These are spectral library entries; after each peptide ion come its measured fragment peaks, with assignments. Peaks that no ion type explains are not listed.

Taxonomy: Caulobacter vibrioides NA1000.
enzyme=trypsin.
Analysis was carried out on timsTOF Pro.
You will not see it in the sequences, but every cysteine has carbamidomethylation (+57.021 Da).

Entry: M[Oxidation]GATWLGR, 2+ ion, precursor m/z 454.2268
mz:345.224 ab:35 [y3]
mz:422.229 ab:53 [prec-CH4SO 2+]
mz:531.301 ab:31 [y4]
mz:632.342 ab:27 [y5]
mz:703.391 ab:41 [y6]
mz:742.386 ab:38 [y7-H2O]
mz:760.410 ab:100 [y7]
Conf.: 99%

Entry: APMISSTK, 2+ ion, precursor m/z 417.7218
mz:317.181 ab:4 [y3-H2O]
mz:335.190 ab:9 [y3]
mz:373.202 ab:6 [y7-H2O 2+]
mz:404.214 ab:6 [y4-H2O]
mz:422.225 ab:37 [y4]
mz:516.247 ab:3 [PMISS internal]
mz:517.295 ab:6 [y5-H2O]
mz:535.309 ab:60 [y5]
mz:648.346 ab:4 [y6-H2O]
mz:666.348 ab:100 [y6]
mz:763.401 ab:94 [y7]
Conf.: 99%

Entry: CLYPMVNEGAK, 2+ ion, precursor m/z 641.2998
mz:246.128 ab:19 [a2]
mz:274.122 ab:18 [b2]
mz:275.173 ab:6 [y3]
mz:437.186 ab:23 [b3]
mz:518.249 ab:8 [y5]
mz:617.325 ab:10 [y6]
mz:748.355 ab:13 [y7]
mz:845.416 ab:100 [y8]
mz:1008.482 ab:18 [y9]
Conf.: 99%